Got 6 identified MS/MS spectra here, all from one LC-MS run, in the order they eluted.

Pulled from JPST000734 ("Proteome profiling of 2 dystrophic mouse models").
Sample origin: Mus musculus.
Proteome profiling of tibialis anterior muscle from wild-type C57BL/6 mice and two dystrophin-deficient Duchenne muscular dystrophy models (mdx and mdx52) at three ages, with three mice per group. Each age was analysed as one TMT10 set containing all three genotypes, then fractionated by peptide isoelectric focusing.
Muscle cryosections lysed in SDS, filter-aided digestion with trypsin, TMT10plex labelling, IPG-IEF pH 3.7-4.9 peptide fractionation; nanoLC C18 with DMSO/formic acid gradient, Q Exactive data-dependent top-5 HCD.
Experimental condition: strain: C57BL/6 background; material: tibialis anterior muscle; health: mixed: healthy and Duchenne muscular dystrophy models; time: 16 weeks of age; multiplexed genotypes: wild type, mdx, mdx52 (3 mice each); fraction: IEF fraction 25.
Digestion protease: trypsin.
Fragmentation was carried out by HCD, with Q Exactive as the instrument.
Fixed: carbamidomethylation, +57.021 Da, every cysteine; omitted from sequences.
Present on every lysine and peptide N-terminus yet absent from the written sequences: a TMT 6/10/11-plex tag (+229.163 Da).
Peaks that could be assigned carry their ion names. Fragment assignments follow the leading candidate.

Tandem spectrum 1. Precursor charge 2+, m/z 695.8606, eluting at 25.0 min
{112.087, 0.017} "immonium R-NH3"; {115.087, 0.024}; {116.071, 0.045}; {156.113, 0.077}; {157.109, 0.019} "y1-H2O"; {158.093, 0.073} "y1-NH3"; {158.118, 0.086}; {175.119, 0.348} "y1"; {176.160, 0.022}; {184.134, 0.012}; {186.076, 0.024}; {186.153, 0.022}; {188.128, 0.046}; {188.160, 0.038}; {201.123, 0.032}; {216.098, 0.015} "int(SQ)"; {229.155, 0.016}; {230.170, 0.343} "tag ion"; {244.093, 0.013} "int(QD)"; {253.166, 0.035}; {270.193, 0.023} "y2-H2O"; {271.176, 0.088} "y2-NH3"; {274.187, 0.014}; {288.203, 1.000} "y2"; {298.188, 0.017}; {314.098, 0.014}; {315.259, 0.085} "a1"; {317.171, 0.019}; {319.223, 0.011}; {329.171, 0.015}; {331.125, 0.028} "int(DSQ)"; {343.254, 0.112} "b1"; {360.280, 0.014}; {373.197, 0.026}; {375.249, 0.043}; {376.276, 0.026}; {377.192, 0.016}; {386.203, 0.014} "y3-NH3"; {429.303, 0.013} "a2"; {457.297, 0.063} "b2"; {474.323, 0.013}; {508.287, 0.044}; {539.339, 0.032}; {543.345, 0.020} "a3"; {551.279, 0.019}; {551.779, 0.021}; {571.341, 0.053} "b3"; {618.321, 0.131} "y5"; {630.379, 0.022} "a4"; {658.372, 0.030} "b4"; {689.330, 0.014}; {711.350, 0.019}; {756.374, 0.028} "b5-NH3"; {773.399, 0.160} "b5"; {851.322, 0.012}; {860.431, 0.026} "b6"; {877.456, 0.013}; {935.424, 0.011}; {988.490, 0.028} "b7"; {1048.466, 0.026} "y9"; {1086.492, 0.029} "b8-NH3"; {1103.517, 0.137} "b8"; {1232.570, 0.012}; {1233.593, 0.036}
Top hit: LNNSDSQDIR
Probability correct: 99%
Mods: only the fixed ones; Error: +1.1 ppm; Bond coverage: 9 of 9; Neutral mass: 1389.707 Da

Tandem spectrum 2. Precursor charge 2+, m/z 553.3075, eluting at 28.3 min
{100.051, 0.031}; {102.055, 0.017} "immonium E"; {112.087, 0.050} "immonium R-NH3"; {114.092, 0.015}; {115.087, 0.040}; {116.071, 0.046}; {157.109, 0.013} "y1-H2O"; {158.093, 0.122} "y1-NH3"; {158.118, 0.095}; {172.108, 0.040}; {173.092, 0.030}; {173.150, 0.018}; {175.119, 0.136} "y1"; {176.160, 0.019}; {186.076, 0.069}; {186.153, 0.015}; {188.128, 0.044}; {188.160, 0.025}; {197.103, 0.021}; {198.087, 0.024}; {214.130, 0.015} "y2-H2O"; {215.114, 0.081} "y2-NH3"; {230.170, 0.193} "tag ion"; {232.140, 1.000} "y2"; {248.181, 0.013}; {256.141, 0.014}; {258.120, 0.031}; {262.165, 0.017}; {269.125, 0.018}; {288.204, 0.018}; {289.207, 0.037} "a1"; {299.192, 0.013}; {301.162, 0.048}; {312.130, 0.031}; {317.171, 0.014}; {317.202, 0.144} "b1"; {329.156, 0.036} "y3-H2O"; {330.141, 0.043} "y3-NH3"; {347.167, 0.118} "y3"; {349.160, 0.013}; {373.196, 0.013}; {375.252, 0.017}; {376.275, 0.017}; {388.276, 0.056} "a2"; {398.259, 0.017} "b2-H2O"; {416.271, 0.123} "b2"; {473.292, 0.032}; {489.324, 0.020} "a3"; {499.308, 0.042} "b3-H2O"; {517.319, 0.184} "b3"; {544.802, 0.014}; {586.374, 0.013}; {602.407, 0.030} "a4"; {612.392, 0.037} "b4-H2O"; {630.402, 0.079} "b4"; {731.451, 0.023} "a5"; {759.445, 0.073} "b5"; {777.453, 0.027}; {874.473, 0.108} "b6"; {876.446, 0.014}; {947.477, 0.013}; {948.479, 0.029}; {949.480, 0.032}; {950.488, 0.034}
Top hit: SVTLEDGR
Probability correct: 99%
Mods: only the fixed ones; Error: +2.4 ppm; Bond coverage: 7 of 7; Neutral mass: 1104.600 Da

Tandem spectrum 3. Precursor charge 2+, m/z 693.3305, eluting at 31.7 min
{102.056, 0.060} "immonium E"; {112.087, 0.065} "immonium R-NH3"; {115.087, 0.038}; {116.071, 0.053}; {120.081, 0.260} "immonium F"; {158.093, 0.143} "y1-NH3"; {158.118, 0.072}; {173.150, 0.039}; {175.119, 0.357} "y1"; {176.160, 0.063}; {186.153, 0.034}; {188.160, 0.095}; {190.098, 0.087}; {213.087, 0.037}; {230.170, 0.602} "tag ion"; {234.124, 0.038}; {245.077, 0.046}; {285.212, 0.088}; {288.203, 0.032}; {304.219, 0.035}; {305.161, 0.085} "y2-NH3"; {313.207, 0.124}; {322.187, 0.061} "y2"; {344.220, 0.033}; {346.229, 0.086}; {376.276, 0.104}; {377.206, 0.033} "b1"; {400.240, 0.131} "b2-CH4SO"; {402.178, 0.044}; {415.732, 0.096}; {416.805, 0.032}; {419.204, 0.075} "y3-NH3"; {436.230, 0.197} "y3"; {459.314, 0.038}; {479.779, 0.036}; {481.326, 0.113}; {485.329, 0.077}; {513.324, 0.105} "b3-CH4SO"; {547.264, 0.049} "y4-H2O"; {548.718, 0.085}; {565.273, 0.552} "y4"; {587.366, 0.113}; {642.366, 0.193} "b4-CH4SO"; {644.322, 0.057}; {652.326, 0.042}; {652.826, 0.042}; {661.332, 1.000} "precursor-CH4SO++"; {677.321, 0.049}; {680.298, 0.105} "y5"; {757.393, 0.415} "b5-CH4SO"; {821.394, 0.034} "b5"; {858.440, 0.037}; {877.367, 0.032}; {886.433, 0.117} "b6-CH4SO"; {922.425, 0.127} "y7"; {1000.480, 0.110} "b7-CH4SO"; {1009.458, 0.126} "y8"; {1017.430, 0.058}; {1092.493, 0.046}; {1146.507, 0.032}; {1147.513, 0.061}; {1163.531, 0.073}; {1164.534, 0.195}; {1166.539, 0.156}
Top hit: M(ox)SIEDENFR
Probability correct: 99%
Mods: oxidation on M1; Error: -2.3 ppm; Bond coverage: 7 of 8; Neutral mass: 1384.646 Da

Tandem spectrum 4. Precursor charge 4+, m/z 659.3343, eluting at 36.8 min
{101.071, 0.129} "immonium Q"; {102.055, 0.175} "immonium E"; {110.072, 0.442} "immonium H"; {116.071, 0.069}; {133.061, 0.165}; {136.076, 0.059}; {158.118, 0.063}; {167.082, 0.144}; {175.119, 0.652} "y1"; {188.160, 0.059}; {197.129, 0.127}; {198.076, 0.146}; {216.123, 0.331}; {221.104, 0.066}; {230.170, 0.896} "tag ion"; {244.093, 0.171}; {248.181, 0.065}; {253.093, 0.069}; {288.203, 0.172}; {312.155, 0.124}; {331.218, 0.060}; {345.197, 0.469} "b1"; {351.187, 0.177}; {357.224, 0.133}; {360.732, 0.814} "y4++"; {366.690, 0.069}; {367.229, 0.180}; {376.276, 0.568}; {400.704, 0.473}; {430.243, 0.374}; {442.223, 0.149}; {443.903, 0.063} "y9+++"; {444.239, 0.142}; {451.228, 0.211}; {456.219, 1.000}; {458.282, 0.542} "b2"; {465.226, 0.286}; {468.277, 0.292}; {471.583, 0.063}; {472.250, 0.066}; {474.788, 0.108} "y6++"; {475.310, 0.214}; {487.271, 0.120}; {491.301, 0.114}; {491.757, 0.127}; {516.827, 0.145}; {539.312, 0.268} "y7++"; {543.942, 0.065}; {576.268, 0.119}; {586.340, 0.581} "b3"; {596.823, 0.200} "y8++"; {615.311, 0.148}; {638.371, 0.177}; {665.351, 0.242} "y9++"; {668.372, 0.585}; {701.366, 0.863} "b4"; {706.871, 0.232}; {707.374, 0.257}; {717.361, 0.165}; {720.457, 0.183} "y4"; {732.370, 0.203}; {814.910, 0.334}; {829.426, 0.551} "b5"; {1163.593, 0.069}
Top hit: DLQDQLSEM(ox)HDELDSTKR
Probability correct: 99%
Mods: oxidation on M9; Error: +2.7 ppm; Bond coverage: 11 of 17; Neutral mass: 2633.308 Da

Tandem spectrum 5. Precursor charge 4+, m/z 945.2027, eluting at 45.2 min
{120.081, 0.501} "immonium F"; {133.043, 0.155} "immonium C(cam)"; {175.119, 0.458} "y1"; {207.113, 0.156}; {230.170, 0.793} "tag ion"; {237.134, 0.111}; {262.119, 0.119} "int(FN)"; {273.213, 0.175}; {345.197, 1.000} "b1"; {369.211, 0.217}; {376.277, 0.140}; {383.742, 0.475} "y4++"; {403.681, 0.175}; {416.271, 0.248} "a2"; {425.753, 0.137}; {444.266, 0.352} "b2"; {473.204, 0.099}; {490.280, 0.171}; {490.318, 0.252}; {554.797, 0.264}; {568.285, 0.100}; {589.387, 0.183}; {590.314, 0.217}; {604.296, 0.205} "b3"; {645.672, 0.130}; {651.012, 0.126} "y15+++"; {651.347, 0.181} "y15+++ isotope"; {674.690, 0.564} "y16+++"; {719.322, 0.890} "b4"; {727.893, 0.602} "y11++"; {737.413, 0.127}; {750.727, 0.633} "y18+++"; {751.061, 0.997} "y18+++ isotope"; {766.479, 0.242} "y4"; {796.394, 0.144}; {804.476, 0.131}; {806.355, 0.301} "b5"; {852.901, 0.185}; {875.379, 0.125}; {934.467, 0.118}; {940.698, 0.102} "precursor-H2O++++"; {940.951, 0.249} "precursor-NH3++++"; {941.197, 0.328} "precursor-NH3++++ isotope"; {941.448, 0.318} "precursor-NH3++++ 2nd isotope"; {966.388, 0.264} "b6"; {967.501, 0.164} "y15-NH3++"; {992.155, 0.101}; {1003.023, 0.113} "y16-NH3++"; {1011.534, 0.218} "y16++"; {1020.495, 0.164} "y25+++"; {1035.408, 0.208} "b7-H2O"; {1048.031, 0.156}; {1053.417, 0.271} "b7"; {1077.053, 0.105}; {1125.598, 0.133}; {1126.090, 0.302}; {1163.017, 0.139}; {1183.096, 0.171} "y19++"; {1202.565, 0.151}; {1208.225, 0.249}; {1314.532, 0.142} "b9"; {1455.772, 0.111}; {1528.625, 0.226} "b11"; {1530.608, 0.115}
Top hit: DVCDSCSFNVDVEAPRQDSSGQSLESFKR
Probability correct: 99%
Mods: only the fixed ones; Error: +1.1 ppm; Bond coverage: 15 of 28; Neutral mass: 3776.782 Da

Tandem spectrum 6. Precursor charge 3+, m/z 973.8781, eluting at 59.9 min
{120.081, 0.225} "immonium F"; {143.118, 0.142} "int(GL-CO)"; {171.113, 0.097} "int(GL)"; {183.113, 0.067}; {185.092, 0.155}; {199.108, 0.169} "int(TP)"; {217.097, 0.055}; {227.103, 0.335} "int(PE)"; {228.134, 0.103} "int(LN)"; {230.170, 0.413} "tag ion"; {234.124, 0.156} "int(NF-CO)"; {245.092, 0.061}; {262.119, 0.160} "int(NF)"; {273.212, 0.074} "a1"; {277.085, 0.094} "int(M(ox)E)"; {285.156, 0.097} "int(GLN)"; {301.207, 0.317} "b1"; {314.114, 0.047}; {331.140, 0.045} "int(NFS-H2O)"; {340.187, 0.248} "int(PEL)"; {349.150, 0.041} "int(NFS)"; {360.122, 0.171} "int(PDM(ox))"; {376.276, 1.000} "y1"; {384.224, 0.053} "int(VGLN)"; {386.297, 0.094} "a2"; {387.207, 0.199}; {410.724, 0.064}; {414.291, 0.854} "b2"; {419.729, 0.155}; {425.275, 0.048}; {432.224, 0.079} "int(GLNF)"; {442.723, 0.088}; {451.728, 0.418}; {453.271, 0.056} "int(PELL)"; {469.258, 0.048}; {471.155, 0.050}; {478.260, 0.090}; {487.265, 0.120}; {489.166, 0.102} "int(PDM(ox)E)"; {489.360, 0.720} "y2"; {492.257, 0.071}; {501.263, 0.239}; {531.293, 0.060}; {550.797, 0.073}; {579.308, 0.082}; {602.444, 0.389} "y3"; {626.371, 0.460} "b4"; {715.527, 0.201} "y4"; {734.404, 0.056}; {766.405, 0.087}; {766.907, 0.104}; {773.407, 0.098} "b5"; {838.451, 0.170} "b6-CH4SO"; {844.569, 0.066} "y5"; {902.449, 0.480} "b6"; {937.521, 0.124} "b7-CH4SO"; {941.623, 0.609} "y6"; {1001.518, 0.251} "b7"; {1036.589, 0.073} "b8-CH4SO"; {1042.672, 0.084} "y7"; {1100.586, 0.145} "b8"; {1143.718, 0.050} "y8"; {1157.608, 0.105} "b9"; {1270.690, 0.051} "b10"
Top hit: ALPDM(ox)EVVGLNFSSATTPELLLK
Probability correct: 99%
Mods: oxidation on M5; Error: +1.5 ppm; Bond coverage: 17 of 22; Neutral mass: 2918.612 Da